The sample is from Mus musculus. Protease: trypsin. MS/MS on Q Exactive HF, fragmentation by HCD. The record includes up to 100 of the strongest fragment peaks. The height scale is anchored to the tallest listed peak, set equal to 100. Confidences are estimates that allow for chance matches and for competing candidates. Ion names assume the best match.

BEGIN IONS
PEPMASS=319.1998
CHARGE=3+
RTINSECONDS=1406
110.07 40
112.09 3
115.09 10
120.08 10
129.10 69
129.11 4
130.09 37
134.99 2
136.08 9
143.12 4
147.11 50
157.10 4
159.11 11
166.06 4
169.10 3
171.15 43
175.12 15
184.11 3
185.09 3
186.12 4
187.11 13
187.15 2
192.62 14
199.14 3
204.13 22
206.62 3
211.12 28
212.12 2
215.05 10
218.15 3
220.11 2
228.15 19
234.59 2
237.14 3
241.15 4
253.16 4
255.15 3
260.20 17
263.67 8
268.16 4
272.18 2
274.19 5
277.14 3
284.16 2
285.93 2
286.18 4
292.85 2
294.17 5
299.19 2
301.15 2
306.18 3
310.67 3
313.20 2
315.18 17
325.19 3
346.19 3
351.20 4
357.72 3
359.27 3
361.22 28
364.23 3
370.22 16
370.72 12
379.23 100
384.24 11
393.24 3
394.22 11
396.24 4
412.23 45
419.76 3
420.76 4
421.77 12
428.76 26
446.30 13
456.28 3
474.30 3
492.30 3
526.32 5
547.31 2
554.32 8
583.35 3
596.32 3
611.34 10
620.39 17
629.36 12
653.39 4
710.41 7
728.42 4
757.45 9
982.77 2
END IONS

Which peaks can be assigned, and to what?
147.11 y1
204.13 y2
351.20 y3
620.39 y5
757.45 y6
379.23 y6(2+)
253.16 y6(3+)
428.76 y7(2+)
286.18 y7(3+)
199.14 b2
492.30 b4
129.10 y1-H2O
130.09 y1-NH3
186.12 y2-H2O
187.11 y2-NH3
370.72 y6-NH3(2+)
474.30 b4-H2O
396.24 b7-H2O(2+)
171.15 a2
313.20 p-H2O(3+)
237.14 internal VH
294.17 internal HR
393.24 internal VHR
554.32 internal HRLF
110.07 imm(H)
112.09 imm(R-NH3)
120.08 imm(F)
129.11 imm(R)

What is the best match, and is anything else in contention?
1. VVHRLFGK - 0.99